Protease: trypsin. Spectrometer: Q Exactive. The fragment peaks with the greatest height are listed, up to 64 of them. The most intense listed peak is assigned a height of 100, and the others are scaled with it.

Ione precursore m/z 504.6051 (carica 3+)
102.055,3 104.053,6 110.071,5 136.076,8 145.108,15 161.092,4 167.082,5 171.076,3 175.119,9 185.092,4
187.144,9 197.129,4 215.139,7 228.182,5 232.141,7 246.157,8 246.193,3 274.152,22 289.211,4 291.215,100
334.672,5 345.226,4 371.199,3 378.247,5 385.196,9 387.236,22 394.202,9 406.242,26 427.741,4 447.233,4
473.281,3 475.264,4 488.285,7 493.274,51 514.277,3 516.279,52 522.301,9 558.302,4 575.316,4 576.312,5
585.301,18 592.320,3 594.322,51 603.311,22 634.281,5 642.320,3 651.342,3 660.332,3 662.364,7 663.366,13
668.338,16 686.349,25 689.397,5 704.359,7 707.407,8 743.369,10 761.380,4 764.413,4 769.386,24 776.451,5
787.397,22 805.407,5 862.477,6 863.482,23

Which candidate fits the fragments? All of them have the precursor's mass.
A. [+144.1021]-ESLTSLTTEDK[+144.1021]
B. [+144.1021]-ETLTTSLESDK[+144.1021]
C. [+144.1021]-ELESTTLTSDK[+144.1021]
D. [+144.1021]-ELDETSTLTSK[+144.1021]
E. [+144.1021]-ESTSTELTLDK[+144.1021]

The answer is C, [+144.1021]-ELESTTLTSDK[+144.1021].

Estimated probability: 99%
Assignments: 102.055 immonium E; 145.108 whole tag; 187.144 int. TL-CO; 197.129 int. TL-H2O; 215.139 int. TL; 246.157 a(1); 274.152 b(1); 291.215 y(1); 387.236 b(2); 406.242 y(2); 475.264 y(3)-H2O; 488.285 a(3); 493.274 y(3); 516.279 b(3); 575.316 a(4); 576.312 y(4)-H2O; 585.301 b(4)-H2O; 594.322 y(4); 603.311 b(4); 686.349 b(5)-H2O; 689.397 y(5)-H2O; 704.359 b(5); 707.407 y(5); 787.397 b(6)-H2O; 805.407 b(6)